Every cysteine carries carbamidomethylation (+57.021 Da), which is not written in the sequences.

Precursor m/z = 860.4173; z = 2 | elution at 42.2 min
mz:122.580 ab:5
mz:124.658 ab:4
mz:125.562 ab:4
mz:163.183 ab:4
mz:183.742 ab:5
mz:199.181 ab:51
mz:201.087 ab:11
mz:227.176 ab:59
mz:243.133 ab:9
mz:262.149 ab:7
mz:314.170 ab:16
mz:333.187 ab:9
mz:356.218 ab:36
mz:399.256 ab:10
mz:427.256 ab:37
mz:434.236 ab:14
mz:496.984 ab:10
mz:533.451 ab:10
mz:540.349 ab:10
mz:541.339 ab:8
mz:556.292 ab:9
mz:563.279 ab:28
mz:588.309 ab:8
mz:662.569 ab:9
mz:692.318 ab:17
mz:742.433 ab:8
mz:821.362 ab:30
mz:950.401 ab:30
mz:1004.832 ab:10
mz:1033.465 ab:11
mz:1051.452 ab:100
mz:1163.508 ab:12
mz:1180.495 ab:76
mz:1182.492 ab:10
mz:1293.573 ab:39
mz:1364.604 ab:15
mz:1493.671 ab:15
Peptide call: LLQ[Deamidated]ALETEEEETASR
Assignment confidence: 0.99
Calculated monoisotopic mass: 1718.8210 Da; Species: Homo sapiens; Precursor neutral mass: 1718.820 Da; Stretches of unproven order: S14-R15
Peak identities:
199.181 → a2
201.087 → internal Q[Deamidated]A
227.176 → b2
243.133 → internal LQ[Deamidated]
262.149 → y2
314.170 → internal LQ[Deamidated]A
333.187 → y3
356.218 → b3
427.256 → b4
434.236 → y4
540.349 → b5
563.279 → y5
692.318 → y6
821.362 → y7
950.401 → y8
1051.452 → y9
1180.495 → y10
1293.573 → y11
1364.604 → y12
1493.671 → y13

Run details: This one is from Homo sapiens. Digest: trypsin. Fragmented using HCD.